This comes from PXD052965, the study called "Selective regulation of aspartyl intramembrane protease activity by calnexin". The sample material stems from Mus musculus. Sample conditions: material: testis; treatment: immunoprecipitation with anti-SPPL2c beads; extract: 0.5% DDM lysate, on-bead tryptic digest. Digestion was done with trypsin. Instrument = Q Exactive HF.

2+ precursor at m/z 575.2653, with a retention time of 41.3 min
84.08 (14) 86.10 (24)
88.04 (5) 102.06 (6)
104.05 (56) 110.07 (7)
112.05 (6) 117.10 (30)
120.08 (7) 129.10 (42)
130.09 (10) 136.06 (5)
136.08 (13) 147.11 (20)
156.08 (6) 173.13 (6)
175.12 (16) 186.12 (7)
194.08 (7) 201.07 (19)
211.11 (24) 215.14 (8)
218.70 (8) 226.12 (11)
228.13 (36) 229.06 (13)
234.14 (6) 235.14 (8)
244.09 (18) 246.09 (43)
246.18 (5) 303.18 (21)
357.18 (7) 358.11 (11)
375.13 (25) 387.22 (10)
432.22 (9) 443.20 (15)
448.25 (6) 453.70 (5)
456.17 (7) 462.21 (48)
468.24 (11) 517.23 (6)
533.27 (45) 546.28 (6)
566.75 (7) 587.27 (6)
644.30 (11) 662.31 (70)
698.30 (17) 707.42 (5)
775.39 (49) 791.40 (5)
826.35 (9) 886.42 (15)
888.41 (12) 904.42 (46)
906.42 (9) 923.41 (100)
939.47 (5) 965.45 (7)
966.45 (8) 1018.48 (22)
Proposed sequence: MNELETEQR
Chance of being right: 99%
Mods: none
Molecular formula: C45H76N14O19S
Error: +2.5 ppm
Bond coverage: 8 of 8
Marked peaks:
* 175.12 = y1
* 303.18 = y2
* 432.22 = y3
* 533.27 = y4
* 662.31 = y5
* 775.39 = y6
* 1018.48 = y8
* 246.09 = b2
* 375.13 = b3
* 644.30 = y5-H2O
* 886.42 = y7-H2O
* 229.06 = b2-NH3
* 358.11 = b3-NH3
* 566.75 = parent-NH3(2+)
* 244.09 = internal NE
* 357.18 = internal NEL
* 86.10 = immonium L/I
* 102.06 = immonium E
* 104.05 = immonium M